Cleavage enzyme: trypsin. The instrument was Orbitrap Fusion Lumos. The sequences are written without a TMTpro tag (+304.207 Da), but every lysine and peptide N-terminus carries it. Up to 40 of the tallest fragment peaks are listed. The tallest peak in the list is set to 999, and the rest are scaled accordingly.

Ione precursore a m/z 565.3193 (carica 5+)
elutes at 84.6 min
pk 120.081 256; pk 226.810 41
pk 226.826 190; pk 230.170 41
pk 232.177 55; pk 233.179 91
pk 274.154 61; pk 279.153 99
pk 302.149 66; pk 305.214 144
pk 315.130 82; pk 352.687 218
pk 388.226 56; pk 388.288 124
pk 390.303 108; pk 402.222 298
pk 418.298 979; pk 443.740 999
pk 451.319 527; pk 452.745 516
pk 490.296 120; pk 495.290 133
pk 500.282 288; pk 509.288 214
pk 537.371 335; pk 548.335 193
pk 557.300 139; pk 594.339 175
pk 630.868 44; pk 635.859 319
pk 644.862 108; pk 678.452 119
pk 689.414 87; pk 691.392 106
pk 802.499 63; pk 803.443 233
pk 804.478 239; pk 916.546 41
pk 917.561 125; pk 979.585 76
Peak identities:
mz,ion
451.319,y1 +K
678.452,y3 +IN
979.585,y6 +PGF
490.296,y6++
557.300,b2 +N(deam)H
279.153,b2++
352.687,b3++ +F
803.443,b4 +V
402.222,b4++
452.745,b5++ +T
509.288,b6++ +I
594.339,b8++ +LG
644.862,b9++ +T
548.335,y2-NH3
443.740,b5-H2O++
500.282,b6-H2O++
635.859,b9-H2O++
302.149,int(PGF)
315.130,int(QGE)
120.081,immonium F
305.214,cleaved tag
Peptide matches:
  N(deam)HFVTILGTIQGEQPGFINK, 0.95
Mods: deamidation on N1
Molecular formula: C117[13C]14H206N28[15N]4O36
Error: -0.8 ppm
Intensity explained: 64%
Precursor neutral mass: 2821.560 Da
Stretches of unproven order: N1-H2, L7-G8, I10-Q14, P15-F17, I18-N19